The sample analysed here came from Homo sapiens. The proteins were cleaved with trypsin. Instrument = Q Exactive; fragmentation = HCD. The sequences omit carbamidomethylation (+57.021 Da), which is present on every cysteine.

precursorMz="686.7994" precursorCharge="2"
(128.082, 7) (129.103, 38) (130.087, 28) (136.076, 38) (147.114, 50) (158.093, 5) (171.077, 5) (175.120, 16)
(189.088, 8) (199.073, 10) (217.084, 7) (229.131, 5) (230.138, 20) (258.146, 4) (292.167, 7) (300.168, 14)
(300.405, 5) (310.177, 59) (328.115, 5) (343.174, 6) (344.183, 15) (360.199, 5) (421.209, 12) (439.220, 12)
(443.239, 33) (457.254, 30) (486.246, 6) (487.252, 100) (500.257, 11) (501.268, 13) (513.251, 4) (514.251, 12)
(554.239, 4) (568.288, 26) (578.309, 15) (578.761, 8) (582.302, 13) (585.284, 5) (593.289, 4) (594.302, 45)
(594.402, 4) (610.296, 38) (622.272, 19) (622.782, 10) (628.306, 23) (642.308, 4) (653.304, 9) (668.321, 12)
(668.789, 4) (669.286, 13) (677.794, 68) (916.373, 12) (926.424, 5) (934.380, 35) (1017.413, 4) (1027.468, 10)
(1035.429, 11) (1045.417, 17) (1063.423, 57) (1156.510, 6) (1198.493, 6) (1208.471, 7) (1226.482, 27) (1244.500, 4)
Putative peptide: ESETSREDEYK [confident, 99%]
PTMs: none
Formula: C55H85N15O26
Explained intensity: 51%
Protein: Protein phosphatase 1 regulatory subunit 12A (PPP1R12A, O14974)
Protein positions: 745-755
Stretches of unproven order: S5-E7
Peaks accounted for: {"129.103": "y1-H2O", "130.087": "y1-NH3", "136.076": "immonium Y", "147.114": "y1", "189.088": "a2", "199.073": "b2-H2O", "217.084": "b2", "292.167": "y2-H2O", "310.177": "y2", "328.115": "b3-H2O", "421.209": "y3-H2O", "439.220": "y3", "554.239": "y4", "578.761": "y9++", "622.272": "y10++", "677.794": "p-H2O++", "916.373": "b8-H2O", "926.424": "y7", "934.380": "b8", "1027.468": "y8", "1035.429": "a9", "1045.417": "b9-H2O", "1063.423": "b9", "1156.510": "y9", "1198.493": "a10", "1208.471": "b10-H2O", "1226.482": "b10"}